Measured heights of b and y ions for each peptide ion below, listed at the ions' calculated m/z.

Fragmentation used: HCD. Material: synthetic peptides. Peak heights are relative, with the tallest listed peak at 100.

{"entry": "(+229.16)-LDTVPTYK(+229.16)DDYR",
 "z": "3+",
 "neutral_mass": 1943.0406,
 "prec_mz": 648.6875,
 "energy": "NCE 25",
 "productMz": [803.940, 338.182, 743.891, 746.427, 453.209, 458.281, 658.397],
 "intensity": [100, 71, 8, 8, 4, 4, 4],
 "ion": ["b(10)²⁺", "y(2)", "y(10)²⁺", "b(9)²⁺", "y(3)", "b(2)", "b(4)"]}

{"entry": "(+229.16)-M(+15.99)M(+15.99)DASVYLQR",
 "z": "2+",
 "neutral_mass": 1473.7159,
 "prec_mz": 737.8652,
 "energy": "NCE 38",
 "productMz": [175.119, 836.462, 951.489, 303.178, 377.206, 579.325, 678.393, 765.425, 896.406, 416.262],
 "intensity": [100, 93, 20, 13, 13, 13, 13, 13, 13, 7],
 "ion": ["y(1)", "y(7)", "y(8)", "y(2)", "b(1)", "y(4)", "y(5)", "y(6)", "b(6)", "y(3)"]}

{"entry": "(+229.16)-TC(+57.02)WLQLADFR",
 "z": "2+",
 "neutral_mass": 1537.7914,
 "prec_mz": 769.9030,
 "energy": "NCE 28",
 "productMz": [322.187, 1217.619, 918.471, 790.412, 175.119, 1208.588, 1031.555, 331.218, 677.328, 749.394, 1048.557, 1102.592, 437.214, 491.249],
 "intensity": [100, 61, 7, 6, 5, 5, 4, 3, 3, 3, 3, 3, 2, 2],
 "ion": ["y(2)", "b(8)", "b(5)", "b(4)", "y(1)", "y(9)", "b(6)", "b(1)", "b(3)", "y(6)", "y(8)", "b(7)", "y(3)", "b(2)"]}

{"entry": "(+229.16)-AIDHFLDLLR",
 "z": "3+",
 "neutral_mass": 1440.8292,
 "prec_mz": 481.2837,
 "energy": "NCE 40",
 "productMz": [529.318, 401.287, 629.398, 333.692, 175.119, 516.314, 301.207, 666.377, 776.466, 414.291, 521.282, 288.203, 407.226, 457.266],
 "intensity": [100, 27, 24, 22, 21, 17, 12, 12, 12, 11, 5, 3, 2, 1],
 "ion": ["b(3)", "y(3)", "y(5)", "b(4)²⁺", "y(1)", "y(4)", "b(1)", "b(4)", "y(6)", "b(2)", "b(7)²⁺", "y(2)", "b(5)²⁺", "y(7)²⁺"]}

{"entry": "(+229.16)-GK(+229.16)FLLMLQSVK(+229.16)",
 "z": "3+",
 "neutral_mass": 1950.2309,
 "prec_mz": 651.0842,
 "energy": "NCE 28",
 "productMz": [631.409, 574.867, 695.438, 562.376, 509.347, 690.435, 376.276, 738.954, 475.344, 452.805, 803.519, 788.488, 934.559, 345.721, 396.263, 402.263, 1047.643, 1148.727, 1261.811, 904.602, 322.728],
 "intensity": [100, 71, 59, 49, 45, 39, 36, 24, 19, 18, 17, 9, 9, 6, 4, 4, 4, 3, 3, 2, 1],
 "ion": ["b(7)²⁺", "b(6)²⁺", "b(8)²⁺", "y(3)", "b(5)²⁺", "y(4)", "y(1)", "b(9)²⁺", "y(2)", "b(4)²⁺", "y(5)", "b(10)²⁺", "y(6)", "y(4)²⁺", "b(3)²⁺", "y(5)²⁺", "y(7)", "b(6)", "b(7)", "b(4)", "b(2)²⁺"]}

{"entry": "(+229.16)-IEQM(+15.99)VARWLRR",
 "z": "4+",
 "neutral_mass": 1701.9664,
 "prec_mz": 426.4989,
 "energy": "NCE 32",
 "productMz": [472.297, 343.254, 175.119, 478.799, 600.355, 429.264, 444.304, 319.535, 552.316, 680.867, 315.695, 510.292, 616.346, 286.512, 630.383, 747.391, 222.656, 331.220, 393.746, 537.302, 686.884],
 "intensity": [100, 63, 56, 41, 38, 29, 16, 11, 6, 6, 5, 5, 5, 3, 3, 3, 2, 2, 2, 2, 2],
 "ion": ["b(2)", "b(1)", "y(1)", "y(7)²⁺", "b(3)", "y(6)²⁺", "y(3)", "y(7)³⁺", "y(8)²⁺", "y(10)²⁺", "y(4)²⁺", "b(10)³⁺", "y(9)²⁺", "y(6)³⁺", "y(4)", "b(4)", "y(3)²⁺", "y(2)", "y(5)²⁺", "b(7)²⁺", "b(9)²⁺"]}

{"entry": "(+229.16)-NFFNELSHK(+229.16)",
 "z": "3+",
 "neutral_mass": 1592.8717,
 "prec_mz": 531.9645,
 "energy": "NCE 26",
 "productMz": [600.367, 881.435, 513.335, 257.171, 300.687, 376.276, 357.229, 752.393, 1081.552, 638.350, 994.520, 491.282, 609.809, 713.451, 421.750, 344.213, 478.772, 625.840, 842.493, 956.536],
 "intensity": [100, 78, 72, 71, 65, 58, 35, 28, 26, 23, 23, 16, 15, 12, 6, 4, 4, 2, 1, 1],
 "ion": ["y(3)", "b(5)", "y(2)", "y(2)²⁺", "y(3)²⁺", "y(1)", "y(4)²⁺", "b(4)", "b(7)", "b(3)", "b(6)", "b(2)", "b(8)²⁺", "y(4)", "y(5)²⁺", "b(1)", "y(6)²⁺", "y(8)²⁺", "y(5)", "y(6)"]}

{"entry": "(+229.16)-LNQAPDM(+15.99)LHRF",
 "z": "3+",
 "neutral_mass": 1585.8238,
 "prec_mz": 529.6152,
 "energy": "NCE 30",
 "productMz": [585.356, 466.226, 656.393, 931.445, 457.297, 459.246, 868.473, 322.187, 343.254, 572.330, 834.393, 719.366, 360.187, 501.745, 230.127, 417.700, 286.669, 633.329, 1002.483, 1015.508, 1128.592],
 "intensity": [100, 71, 62, 55, 42, 23, 22, 14, 12, 12, 10, 9, 8, 7, 4, 3, 2, 2, 2, 2, 1],
 "ion": ["b(3)", "y(7)²⁺", "b(4)", "y(7)", "b(2)", "y(3)", "b(6)", "y(2)", "b(1)", "y(4)", "y(6)", "y(5)", "y(5)²⁺", "y(8)²⁺", "y(3)²⁺", "y(6)²⁺", "y(4)²⁺", "b(9)²⁺", "y(8)", "b(7)", "b(8)"]}

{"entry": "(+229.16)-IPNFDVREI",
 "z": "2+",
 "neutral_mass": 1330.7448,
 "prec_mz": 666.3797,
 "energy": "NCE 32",
 "productMz": [516.314, 343.254, 816.445, 989.505, 536.311, 600.832, 495.256, 554.350, 417.246, 701.418, 915.514, 631.341, 778.409, 892.452],
 "intensity": [100, 70, 54, 43, 9, 5, 3, 3, 2, 2, 2, 1, 1, 1],
 "ion": ["y(4)", "b(1)", "b(5)", "y(8)", "b(7)²⁺", "b(8)²⁺", "y(8)²⁺", "b(3)", "y(3)", "b(4)", "b(6)", "y(5)", "y(6)", "y(7)"]}

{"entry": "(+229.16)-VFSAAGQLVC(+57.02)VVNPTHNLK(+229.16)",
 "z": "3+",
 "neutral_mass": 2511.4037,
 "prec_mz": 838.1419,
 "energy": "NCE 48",
 "productMz": [634.376, 890.493, 705.413, 329.239, 376.276, 563.339, 603.403, 762.435, 489.360, 476.307, 740.462, 1003.577, 938.562, 370.734, 1102.646, 841.509, 469.785, 1052.605, 1262.677, 421.258],
 "intensity": [100, 78, 64, 61, 59, 46, 46, 42, 40, 34, 16, 16, 9, 8, 6, 4, 2, 2, 2, 1],
 "ion": ["b(4)", "b(7)", "b(5)", "b(1)", "y(1)", "b(3)", "y(3)", "b(6)", "y(2)", "b(2)", "y(4)", "b(8)", "y(6)", "y(4)²⁺", "b(9)", "y(5)", "y(6)²⁺", "y(7)", "b(10)", "y(5)²⁺"]}

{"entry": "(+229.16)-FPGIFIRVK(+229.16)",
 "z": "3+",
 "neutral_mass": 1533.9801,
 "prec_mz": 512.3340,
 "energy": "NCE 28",
 "productMz": [579.882, 377.239, 475.344, 376.276, 530.829, 644.397, 791.465, 316.226, 446.303, 372.768],
 "intensity": [100, 40, 40, 35, 33, 30, 18, 4, 4, 3],
 "ion": ["y(8)²⁺", "b(1)", "y(2)", "y(1)", "b(7)²⁺", "b(4)", "b(5)", "y(3)²⁺", "y(5)²⁺", "y(4)²⁺"]}

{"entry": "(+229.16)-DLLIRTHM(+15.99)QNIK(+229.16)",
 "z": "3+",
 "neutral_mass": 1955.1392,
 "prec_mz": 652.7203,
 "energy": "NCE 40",
 "productMz": [376.276, 345.197, 571.365, 603.403, 458.281, 684.449, 731.461, 489.360, 420.779, 539.832, 636.856, 1078.657, 734.401, 840.550, 471.303, 806.482, 693.398, 941.598, 790.943, 878.497],
 "intensity": [100, 86, 76, 54, 44, 43, 41, 33, 23, 15, 10, 9, 8, 8, 6, 6, 5, 5, 4, 4],
 "ion": ["y(1)", "b(1)", "b(3)", "y(3)", "b(2)", "b(4)", "y(4)", "y(2)", "b(5)²⁺", "b(7)²⁺", "y(8)²⁺", "b(7)", "b(10)²⁺", "b(5)", "b(6)²⁺", "y(11)²⁺", "y(9)²⁺", "b(6)", "b(11)²⁺", "y(5)"]}

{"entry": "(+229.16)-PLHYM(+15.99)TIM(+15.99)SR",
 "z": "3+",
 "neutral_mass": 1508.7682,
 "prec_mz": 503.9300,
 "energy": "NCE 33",
 "productMz": [289.187, 440.307, 577.366, 370.718, 444.236, 623.318, 494.760, 522.270, 175.119, 409.186, 467.212, 770.354, 262.151, 385.680, 535.742, 551.302, 740.429, 933.417, 624.820],
 "intensity": [100, 80, 63, 41, 29, 24, 13, 11, 9, 9, 7, 7, 6, 2, 2, 2, 2, 2, 1],
 "ion": ["b(3)²⁺", "b(2)", "b(3)", "b(4)²⁺", "b(5)²⁺", "y(5)", "b(6)²⁺", "y(4)", "y(1)", "y(3)", "y(7)²⁺", "y(6)", "y(2)", "y(6)²⁺", "y(8)²⁺", "b(7)²⁺", "b(4)", "y(7)", "b(8)²⁺"]}